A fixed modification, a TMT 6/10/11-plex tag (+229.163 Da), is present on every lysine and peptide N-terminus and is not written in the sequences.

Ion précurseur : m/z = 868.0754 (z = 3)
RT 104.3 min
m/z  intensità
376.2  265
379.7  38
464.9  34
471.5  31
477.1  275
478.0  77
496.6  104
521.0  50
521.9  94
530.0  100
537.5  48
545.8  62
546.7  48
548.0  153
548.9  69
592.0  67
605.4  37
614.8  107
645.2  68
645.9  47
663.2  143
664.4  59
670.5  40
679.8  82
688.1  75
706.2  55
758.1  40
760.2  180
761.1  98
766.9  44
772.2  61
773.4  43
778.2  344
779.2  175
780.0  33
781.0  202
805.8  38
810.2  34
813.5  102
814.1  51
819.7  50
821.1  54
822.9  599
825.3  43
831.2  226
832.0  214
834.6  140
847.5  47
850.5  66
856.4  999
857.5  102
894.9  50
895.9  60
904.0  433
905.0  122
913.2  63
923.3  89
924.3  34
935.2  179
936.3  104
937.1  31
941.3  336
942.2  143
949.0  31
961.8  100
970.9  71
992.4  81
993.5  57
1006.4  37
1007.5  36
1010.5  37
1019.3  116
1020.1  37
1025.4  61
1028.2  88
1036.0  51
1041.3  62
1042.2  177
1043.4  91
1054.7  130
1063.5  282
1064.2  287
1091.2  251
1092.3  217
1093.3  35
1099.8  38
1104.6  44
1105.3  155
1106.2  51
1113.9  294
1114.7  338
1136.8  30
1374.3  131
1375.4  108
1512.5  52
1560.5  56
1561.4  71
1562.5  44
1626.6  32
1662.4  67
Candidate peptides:
  QYANDNGVDGE(-18.01)WTYDDATK (50%)
  QYANDNGVD(-18.01)GEWTYDDATK (35%)
Species: Streptococcus sp. | Precursor neutral mass: 2601.204 Da
Fragment ions (top candidate):
mz,ion
376.2,y1
477.1,y2
478.0,y2 isotope
496.6,b7^2
521.0,b2
521.9,y7^2
530.0,y3-H2O
548.0,y3
548.9,y3 isotope
592.0,b3
614.8,y8^2
645.2,y4-H2O
663.2,y4
664.4,y4 isotope
706.2,b4
760.2,y5-H2O
761.1,y5-H2O isotope
778.2,y5
779.2,y5 isotope
781.0,b12^2
805.8,y12^2
821.1,b5
831.2,b13^2
834.6,y13^2
904.0,b14-H2O^2
923.3,y6-H2O
935.2,b6
936.3,b6 isotope
941.3,y6
942.2,y6 isotope
949.0,y15^2
992.4,b7
993.5,b7 isotope
1028.2,b16^2
1041.3,y17^2
1042.2,y7
1063.5,b17^2
1091.2,b8
1092.3,b8 isotope
1113.9,b18^2 or y18-H2O^2
1374.3,b11
1375.4,b11 isotope
1560.5,b12

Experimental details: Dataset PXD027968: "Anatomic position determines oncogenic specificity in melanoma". The sample was sourced from Homo sapiens. Sample conditions: strain: WM3918; material: melanoma cells; genotype: CRKL overexpression; extract: anti-V5 immunoprecipitation; multiplexed groups: V5-tagged CRKL bait (6 replicates) and untagged CRKL control (5 replicates). The proteins were cleaved with trypsin. MS2 spectra: CID, acquired on Orbitrap Fusion Lumos. Low-resolution MS/MS; allow 0.5 m/z on fragment masses.